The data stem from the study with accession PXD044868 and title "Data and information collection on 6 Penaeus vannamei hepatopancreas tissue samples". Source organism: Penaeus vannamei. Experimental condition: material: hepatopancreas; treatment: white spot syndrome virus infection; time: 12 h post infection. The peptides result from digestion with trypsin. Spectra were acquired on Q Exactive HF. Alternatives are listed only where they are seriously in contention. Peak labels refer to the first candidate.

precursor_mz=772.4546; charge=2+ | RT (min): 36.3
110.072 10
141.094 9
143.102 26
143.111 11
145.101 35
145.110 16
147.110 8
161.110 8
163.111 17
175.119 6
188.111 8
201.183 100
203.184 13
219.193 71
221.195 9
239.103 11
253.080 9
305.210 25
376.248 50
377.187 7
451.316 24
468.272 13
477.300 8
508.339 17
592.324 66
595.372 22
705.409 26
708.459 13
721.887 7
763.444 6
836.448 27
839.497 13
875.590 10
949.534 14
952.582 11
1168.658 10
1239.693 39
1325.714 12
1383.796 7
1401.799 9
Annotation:
305.21  whole tag
376.25  b1+
451.32  y1+
477.30  b2+
508.34  y2+
592.32  b3+
595.37  y3+
705.41  b4+
708.46  y4+
763.44  precursor-H2O++
836.45  b5+
839.50  y5+
949.53  b6+
952.58  y6+
1168.66  y8+
Leading candidate: [+304.2054]-ATDIMLSGK[+304.2054]
Estimated probability: 99%
Other possibilities: none close
Modifications: an iTRAQ 8-plex tag on the N-terminus and an iTRAQ 8-plex tag on K9
Formula: C53[13C]14H118N16[15N]2O20S
Theoretical neutral mass: 1542.8901 Da
Precursor error: +3.0 ppm
Bond coverage: 8 of 8
Observed mass: 1542.895 Da
Order taken from the database: none